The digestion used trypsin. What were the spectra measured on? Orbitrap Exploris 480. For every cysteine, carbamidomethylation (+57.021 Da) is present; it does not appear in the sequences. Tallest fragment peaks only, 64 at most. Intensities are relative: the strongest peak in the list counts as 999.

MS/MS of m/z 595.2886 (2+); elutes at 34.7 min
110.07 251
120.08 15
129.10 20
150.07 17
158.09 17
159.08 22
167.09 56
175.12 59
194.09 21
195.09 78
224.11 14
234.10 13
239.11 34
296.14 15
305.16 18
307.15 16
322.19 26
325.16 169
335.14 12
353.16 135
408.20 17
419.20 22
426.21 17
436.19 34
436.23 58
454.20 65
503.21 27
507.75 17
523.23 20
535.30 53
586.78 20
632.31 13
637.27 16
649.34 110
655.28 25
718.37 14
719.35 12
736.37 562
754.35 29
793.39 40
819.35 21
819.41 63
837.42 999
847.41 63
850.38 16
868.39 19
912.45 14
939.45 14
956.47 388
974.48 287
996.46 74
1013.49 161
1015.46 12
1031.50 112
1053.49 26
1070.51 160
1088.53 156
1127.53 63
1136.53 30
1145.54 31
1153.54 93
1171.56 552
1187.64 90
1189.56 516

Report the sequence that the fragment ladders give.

Precursor (2+) at m/z 595.2886: neutral mass 1188.563 Da.

The y series goes from the C-terminus, and its starting value is water plus a proton (19.018):
y1 175.12: +156.10 = R
y2 322.19: +147.07 = F
y3 436.23: +114.04 = N
y4 535.30: +99.07 = V
y5 649.34: +114.04 = N
y6 736.37: +87.03 = S
y7 837.42: +101.05 = T
y8 974.48: +137.06 = H
y9 1031.50: +57.02 = G
y10 1088.53: +57.03 = G
From the end of the y ladder to the whole peptide (MH+): 101.04 = T

b series, read from the N-terminus, starting from a proton (1.007):
b2 159.08: +158.07 = possibly A + S, or G + T
b4 353.16: +194.08 = possibly G + H
b5 454.20: +101.04 = T
b7 655.28: +201.08 = possibly N + S
b8 754.35: +99.07 = V
b9 868.39: +114.04 = N
b10 1015.46: +147.07 = F
Beyond the last b ion, up to the whole peptide (MH+, less water): 156.10 = R

Match = TGGHTSNVNFR, mass (calc.) = 1188.564 Da.

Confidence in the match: high, 99%
Peak assignments: 175.12 = y1, 322.19 = y2, 436.23 = y3, 535.30 = y4, 649.34 = y5, 736.37 = y6, 837.42 = y7, 974.48 = y8, 1031.50 = y9, 1088.53 = y10, 159.08 = b2, 353.16 = b4, 454.20 = b5, 655.28 = b7, 754.35 = b8, 868.39 = b9, 1015.46 = b10, 158.09 = y1-NH3, 305.16 = y2-NH3, 419.20 = y3-NH3, 632.31 = y5-NH3, 718.37 = y6-H2O, 719.35 = y6-NH3, 819.41 = y7-H2O, 956.47 = y8-H2O, 1013.49 = y9-H2O, 1070.51 = y10-H2O, 335.14 = b4-H2O, 436.19 = b5-H2O, 523.23 = b6-H2O, 637.27 = b7-H2O, 850.38 = b9-H2O, 325.16 = a4, 426.21 = a5, 167.09 = int GH-CO, 195.09 = int GH, 239.11 = int HT, 296.14 = int GHT, 110.07 = immonium H, 120.08 = immonium F